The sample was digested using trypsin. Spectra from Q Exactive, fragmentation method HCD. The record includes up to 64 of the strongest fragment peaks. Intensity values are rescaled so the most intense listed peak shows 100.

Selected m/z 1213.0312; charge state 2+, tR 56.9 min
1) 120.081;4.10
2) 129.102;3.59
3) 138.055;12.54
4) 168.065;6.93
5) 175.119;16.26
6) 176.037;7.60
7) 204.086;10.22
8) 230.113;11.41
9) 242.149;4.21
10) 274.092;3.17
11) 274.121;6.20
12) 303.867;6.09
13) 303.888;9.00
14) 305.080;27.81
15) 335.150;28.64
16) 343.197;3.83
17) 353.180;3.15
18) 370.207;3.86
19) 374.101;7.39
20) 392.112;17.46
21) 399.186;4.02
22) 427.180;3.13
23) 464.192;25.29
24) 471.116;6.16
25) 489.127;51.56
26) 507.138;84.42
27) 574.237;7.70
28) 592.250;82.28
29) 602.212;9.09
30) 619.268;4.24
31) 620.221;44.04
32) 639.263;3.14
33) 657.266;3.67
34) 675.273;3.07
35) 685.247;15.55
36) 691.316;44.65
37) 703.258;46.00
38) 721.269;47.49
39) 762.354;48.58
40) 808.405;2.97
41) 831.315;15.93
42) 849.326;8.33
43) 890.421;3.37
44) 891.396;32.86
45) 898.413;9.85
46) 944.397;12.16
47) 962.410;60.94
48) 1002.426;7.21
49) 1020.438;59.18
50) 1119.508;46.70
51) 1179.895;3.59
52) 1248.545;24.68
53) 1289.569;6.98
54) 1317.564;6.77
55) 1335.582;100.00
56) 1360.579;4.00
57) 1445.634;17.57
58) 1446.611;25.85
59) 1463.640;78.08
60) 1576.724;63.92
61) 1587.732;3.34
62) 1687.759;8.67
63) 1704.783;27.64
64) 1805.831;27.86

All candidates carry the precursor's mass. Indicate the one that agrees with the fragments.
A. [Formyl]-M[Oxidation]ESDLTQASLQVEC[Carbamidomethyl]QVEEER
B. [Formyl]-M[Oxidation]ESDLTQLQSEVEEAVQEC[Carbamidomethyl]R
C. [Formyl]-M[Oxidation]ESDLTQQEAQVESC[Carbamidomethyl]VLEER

Option: B; peptide: [Formyl]-M[Oxidation]ESDLTQLQSEVEEAVQEC[Carbamidomethyl]R.

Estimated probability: 90%
Explained peaks: 175.119 is y(1), 335.150 is y(2), 464.192 is y(3), 592.250 is y(4), 691.316 is y(5), 762.354 is y(6), 891.396 is y(7), 1020.438 is y(8), 1119.508 is y(9), 1248.545 is y(10), 1335.582 is y(11), 1463.640 is y(12), 1576.724 is y(13), 1704.783 is y(14), 1805.831 is y(15), 176.037 is b(1), 305.080 is b(2), 392.112 is b(3), 507.138 is b(4), 620.221 is b(5), 721.269 is b(6), 849.326 is b(7), 962.410 is b(8), 574.237 is y(4)-18, 1002.426 is y(8)-18, 1317.564 is y(11)-18, 1445.634 is y(12)-18, 1446.611 is y(12)-17, 1687.759 is y(14)-17, 374.101 is b(3)-18, 489.127 is b(4)-18, 602.212 is b(5)-18, 703.258 is b(6)-18, 831.315 is b(7)-18, 898.413 is b(8)-64, 944.397 is b(8)-18, 230.113 is int TQ, 242.149 is int QL, 343.197 is int LTQ, 370.207 is int QLQ